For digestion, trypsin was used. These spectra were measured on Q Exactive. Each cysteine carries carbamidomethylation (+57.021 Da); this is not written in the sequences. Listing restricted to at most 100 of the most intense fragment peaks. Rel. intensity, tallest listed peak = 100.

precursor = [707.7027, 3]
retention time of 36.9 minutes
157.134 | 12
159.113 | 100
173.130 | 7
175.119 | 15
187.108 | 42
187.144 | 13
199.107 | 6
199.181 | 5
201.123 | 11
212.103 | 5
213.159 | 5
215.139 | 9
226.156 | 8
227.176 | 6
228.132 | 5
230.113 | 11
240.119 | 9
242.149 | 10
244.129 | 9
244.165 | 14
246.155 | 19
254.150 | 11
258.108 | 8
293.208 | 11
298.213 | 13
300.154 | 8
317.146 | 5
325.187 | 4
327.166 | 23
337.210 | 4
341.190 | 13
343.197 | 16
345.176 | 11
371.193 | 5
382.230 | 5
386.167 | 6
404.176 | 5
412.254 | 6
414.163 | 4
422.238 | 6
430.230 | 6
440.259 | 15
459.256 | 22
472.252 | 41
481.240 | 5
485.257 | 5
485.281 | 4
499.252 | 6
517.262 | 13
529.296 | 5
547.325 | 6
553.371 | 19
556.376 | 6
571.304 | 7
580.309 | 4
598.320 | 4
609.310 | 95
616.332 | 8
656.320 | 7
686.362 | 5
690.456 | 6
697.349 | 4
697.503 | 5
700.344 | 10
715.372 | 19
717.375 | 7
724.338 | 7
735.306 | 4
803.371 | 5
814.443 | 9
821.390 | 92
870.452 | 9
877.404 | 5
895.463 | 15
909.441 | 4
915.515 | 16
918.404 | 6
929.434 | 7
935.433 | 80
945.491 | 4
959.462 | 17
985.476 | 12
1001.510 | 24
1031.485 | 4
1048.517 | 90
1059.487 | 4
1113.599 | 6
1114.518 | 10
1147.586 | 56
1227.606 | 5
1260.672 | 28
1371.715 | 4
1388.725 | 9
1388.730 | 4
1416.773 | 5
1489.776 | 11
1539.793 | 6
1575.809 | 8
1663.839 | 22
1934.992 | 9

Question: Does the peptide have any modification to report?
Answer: No, none to report.

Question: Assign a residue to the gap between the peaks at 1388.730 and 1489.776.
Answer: Subtraction gives 101.046, which matches the residue mass of threonine (T) (101.048).

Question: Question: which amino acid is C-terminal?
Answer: Arginine (R)

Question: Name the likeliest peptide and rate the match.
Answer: SVGTISSTQLVINPDHPEAR
How sure: almost certain, 99%

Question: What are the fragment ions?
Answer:
175.119,y1
246.155,y2
472.252,y4
609.310,y5
724.338,y6
821.390,y7
935.433,y8
1048.517,y9
1147.586,y10
1260.672,y11
1388.730,y12
1489.776,y13
1663.839,y15
1934.992,y18
187.108,b2
244.129,b3
345.176,b4
918.404,y8-NH3
1031.485,y9-NH3
327.166,b4-H2O
159.113,a2
173.130,IS-CO internal
187.144,TI-CO internal
201.123,IS internal
212.103,NP internal
213.159,LV internal
215.139,TI internal
228.132,IN internal
230.113,TQ internal
242.149,QL internal
317.146,STQ internal
325.187,INP internal
343.197,TQL internal
404.176,SSTQ internal
430.230,STQL internal

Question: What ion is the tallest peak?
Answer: m/z 159.113 is labelled a2, which refers to the first 2 residues (SV), charge 1+, minus CO.